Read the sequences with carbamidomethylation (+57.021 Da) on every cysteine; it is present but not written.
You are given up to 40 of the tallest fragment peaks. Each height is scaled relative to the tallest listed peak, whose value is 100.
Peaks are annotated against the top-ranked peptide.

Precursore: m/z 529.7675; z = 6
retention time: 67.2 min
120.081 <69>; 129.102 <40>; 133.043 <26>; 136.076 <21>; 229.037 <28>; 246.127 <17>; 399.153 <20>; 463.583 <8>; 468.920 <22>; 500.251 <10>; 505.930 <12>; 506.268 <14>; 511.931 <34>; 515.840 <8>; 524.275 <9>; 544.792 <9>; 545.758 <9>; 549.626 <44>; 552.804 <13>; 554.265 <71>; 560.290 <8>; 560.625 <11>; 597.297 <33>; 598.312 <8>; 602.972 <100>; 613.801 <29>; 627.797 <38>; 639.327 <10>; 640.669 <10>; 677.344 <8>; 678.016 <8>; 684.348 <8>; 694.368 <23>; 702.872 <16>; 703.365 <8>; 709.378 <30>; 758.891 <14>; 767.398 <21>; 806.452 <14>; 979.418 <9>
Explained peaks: imm. F (120.08), imm. C(cam) (133.04), internal-PGED (399.15), y11^3 (468.92), y12^3 (511.93), b10-NH3^2 (545.76), y13^3 (549.63), y8^2 (552.80), b10^2 (554.27), y14^3 (602.97), b11^2 (627.80), y15^3 (640.67), b12^2 (684.35), y11-NH3^2 (694.37), y11^2 (702.87), b6 (709.38), y12-NH3^2 (758.89), y12^2 (767.40)
Interpretation: KCGILHPGEDFLCLEGKDFNRRIRNE
ID confidence: high, 90%
Modifications: only the fixed ones | Chemical formula: C136H217N43O41S2 | Monoisotopic mass: 3172.5659 Da | Error: -1.4 ppm | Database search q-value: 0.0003 | Protein match: Plasma membrane calcium-transporting ATPase 1 (ATP2B1, P20020) | Residues: 721-746 | Residues whose order the peaks leave open: K1-H6, P7-D10, G16-D18, F19-E26

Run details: In terms of species, the sample is from Homo sapiens. Recorded for this sample: material: frontal cortex; clinical group: Alzheimer's disease. The peptides come from proteins digested with Lys-N. The spectra come from Orbitrap Eclipse, and fragmentation was by HCD.